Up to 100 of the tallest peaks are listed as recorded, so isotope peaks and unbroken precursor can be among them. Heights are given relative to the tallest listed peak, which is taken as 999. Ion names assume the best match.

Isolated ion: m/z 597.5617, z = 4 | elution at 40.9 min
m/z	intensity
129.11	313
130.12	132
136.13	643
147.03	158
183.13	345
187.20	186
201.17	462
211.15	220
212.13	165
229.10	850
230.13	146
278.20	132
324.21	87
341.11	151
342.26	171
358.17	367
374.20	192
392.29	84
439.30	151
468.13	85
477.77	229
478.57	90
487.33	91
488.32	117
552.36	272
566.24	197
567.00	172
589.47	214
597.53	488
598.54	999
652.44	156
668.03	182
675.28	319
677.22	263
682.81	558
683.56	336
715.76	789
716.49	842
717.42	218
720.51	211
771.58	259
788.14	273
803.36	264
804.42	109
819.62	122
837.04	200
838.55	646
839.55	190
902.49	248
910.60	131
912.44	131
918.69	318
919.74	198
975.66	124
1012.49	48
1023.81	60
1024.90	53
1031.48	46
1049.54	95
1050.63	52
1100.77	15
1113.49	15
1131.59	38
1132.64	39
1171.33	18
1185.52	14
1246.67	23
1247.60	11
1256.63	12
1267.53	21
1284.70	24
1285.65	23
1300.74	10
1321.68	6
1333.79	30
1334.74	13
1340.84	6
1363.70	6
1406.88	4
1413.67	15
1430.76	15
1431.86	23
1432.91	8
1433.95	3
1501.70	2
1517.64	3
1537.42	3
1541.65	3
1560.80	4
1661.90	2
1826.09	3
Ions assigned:
- 147.03: y_1
- 374.20: y_3
- 803.36: y_6
- 902.49: y_7
- 1131.59: y_9
- 566.24: y_9^2
- 1246.67: y_10
- 1333.79: y_11
- 1430.76: y_12
- 715.76: y_12^2
- 477.77: y_12^3
- 837.04: y_14^2
- 918.69: y_15^2
- 1023.81: y_17^2
- 682.81: y_17^3
- 720.51: y_18^3
- 229.10: b_2
- 342.26: b_3
- 439.30: b_4
- 552.36: b_5
- 358.17: b_6^2
- 1256.63: b_11
- 129.11: y_1-H2O
- 1012.49: y_8-H2O
- 211.15: b_2-H2O
- 324.21: b_3-H2O
- 201.17: a_2
- 136.13: immonium Y
- 804.42: y_6+i
- 1247.60: y_10+i
- 1334.74: y_11+i
Candidate sequences:
1) VELPLYNQPSDTKVYHENIK (prob. 99%)
Modifications: none
Chemical formula: C108H167N27O34
Intensity explained: 46%
Bonds covered: 13 of 19
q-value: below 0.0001
Source protein: Nuclear receptor corepressor 1 (Ncor1, Q60974)
Residues: 261-280
Organism: Mus musculus
Observed mass: 2386.218 Da
Order not fixed by the main ion series: V1-E2, N7-Q8, T12-K13, Y15-E17, N18-I19

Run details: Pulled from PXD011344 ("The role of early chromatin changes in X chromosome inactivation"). Organism(s): Mus musculus. Recorded for this sample: strain: TX1072 female embryonic stem cell line or derived clone; material: embryonic stem cell nuclear extract; extract: anti-FLAG immunoprecipitation, on-bead digest. Peptides were produced with trypsin as the protease. Peptides were fragmented with HCD and the spectra were recorded on Orbitrap Fusion. Low-resolution MS/MS; allow 0.5 m/z on fragment masses.